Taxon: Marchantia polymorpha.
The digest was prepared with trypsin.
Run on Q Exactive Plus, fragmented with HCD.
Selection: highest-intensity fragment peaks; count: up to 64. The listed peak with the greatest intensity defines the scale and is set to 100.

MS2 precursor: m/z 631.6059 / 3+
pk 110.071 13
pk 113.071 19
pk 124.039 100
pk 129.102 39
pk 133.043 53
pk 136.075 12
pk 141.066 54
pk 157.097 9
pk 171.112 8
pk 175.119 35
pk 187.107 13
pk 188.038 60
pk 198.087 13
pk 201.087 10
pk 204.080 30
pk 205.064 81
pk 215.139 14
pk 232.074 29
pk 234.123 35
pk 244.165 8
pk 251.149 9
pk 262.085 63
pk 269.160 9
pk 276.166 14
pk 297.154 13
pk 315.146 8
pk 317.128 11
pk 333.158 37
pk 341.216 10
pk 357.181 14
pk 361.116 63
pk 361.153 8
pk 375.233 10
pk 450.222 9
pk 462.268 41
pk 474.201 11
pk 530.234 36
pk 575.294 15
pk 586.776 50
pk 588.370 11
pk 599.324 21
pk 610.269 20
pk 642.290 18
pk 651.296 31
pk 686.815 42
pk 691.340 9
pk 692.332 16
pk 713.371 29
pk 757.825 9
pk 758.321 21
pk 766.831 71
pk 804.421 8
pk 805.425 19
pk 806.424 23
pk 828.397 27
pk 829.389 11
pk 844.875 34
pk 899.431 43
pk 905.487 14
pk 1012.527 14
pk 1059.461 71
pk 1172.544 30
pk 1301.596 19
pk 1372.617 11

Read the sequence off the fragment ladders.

The precursor m/z of 631.6059 at charge 3+ translates to a neutral mass of 1891.796 Da.

y ladder, starting at 19.018 for water plus a proton, read from the C-terminus:
y1 175.119: +156.101 = R
y2 276.166: +101.047 = T
y3 375.233: +99.067 = V
y4 462.268: +87.035 = S
y5 599.324: +137.056 = H
y6 713.371: +114.047 = N
y7 828.397: +115.026 = D
y8 899.431: +71.034 = A
y9 1059.461: +160.030 = C(+57.02)
y10 1172.544: +113.083 = L/I
y11 1301.596: +129.052 = E
y12 1372.617: +71.021 = A
Going from the last y ion to the whole peptide (MH+): 520.19 = unidentified residues

b-ion ladder, read starting at the N-terminus, from a single proton (1.007):
b2 205.064: +204.057 = possibly G + M(+15.99)
b3 262.085: +57.021 = G
b4 361.153: +99.068 = V

Joining the ladders at b 361.153 and y 1372.617: 160.04 = C(+57.02)

Together the steps give [gap 204.057]GVC[Carbamidomethyl]AELC[Carbamidomethyl]ADNHSVTR, with each open stretch written as its mass. L stands for leucine or isoleucine, which have the same mass.

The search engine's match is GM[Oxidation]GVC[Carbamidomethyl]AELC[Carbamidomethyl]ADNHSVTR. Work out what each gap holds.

The gap of 204.057 is GM[Oxidation], calculated 204.057.
Its calculated mass is 1891.798 Da, and the precursor gives 1891.796.

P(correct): 99%
What each peak is: 205.064 -> b2; 1059.461 -> y9; 766.831 -> y13^2+; 262.085 -> b3; 361.116 -> internal C[Carbamidomethyl]AE; 141.066 -> b2-CH4SO; 133.043 -> imm(C(cam)); 586.776 -> y10^2+; 899.431 -> y8; 686.815 -> y12^2+; 462.268 -> y4; 129.102 -> internal GV-CO; 333.158 -> a4; 530.234 -> y9^2+; 175.119 -> y1; 844.875 -> y15^2+; 651.296 -> y11^2+; 1172.544 -> y10; 204.080 -> internal C[Carbamidomethyl]A-CO; 232.074 -> internal C[Carbamidomethyl]A; 713.371 -> y6; 828.397 -> y7; 758.321 -> y13-NH3^2+; 599.324 -> y5; 610.269 -> parent-CH4SO^3+; 1301.596 -> y11; 642.290 -> y11-H2O^2+; 276.166 -> y2; 297.154 -> b4-CH4SO; 187.107 -> internal SV; 198.087 -> b3-CH4SO; 110.071 -> imm(H); 474.201 -> internal C[Carbamidomethyl]AEL; 1372.617 -> y12; 317.128 -> internal GVC[Carbamidomethyl]; 201.087 -> internal AE; 375.233 -> y3; 450.222 -> y8^2+; 157.097 -> internal GV; 757.825 -> y13-H2O^2+; 361.153 -> b4